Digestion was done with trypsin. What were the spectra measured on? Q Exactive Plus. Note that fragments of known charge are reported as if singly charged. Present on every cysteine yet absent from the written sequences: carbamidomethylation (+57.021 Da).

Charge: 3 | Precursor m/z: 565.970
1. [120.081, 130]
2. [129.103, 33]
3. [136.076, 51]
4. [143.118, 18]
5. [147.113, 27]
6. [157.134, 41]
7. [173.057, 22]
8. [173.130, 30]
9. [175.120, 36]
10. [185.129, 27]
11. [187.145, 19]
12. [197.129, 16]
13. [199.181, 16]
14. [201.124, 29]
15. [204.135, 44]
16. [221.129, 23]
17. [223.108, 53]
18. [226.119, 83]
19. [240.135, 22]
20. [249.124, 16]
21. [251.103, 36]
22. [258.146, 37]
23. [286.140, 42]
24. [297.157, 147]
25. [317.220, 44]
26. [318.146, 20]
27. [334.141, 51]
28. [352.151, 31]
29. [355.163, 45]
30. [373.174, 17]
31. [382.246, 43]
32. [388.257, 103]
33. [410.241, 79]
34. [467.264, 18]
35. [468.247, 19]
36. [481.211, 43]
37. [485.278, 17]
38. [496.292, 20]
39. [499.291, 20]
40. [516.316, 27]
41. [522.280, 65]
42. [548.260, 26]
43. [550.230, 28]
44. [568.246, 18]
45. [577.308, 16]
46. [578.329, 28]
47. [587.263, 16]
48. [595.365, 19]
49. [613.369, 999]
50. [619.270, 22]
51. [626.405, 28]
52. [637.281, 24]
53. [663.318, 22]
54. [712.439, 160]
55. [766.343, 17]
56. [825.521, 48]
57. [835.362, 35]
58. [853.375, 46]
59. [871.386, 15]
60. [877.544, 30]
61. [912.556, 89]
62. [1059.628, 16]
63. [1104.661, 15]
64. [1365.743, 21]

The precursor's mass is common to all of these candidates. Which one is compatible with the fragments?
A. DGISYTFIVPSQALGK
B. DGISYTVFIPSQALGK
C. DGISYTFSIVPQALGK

Candidate C: DGISYTFSIVPQALGK.

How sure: 99%
Annotated peaks:
| m/z | ion |
|---|---|
| 613.369 | y6 |
| 712.439 | y7 |
| 297.157 | PQA internal |
| 120.081 | immonium F |
| 388.257 | y4 |
| 912.556 | y9 |
| 226.119 | PQ internal |
| 410.241 | PQAL internal |
| 223.108 | SY-CO internal |
| 334.141 | SYT-H2O internal |
| 136.076 | immonium Y |
| 825.521 | y8 |
| 853.375 | b8-H2O |
| 355.163 | b4-H2O |
| 204.135 | y2 |
| 317.220 | y3 |
| 286.140 | b3 |
| 157.134 | AL-CO internal |
| 258.146 | a3 |
| 251.103 | SY internal |
| 129.103 | y1-H2O |
| 352.151 | SYT internal |
| 173.130 | IS-CO internal |
| 201.124 | IS internal |
| 516.316 | y5 |
| 147.113 | y1 |
| 185.129 | AL internal |
| 637.281 | b6 |
| 221.129 | TF-CO internal |
| 173.057 | b2 |
| 619.270 | b6-H2O |
| 499.291 | y5-NH3 |
| 467.264 | PQALG internal |
| 766.343 | b7-H2O |
| 373.174 | b4 |
| 249.124 | TF internal |
| 197.129 | VP internal |
| 1059.628 | y10 |
| 871.386 | b8 |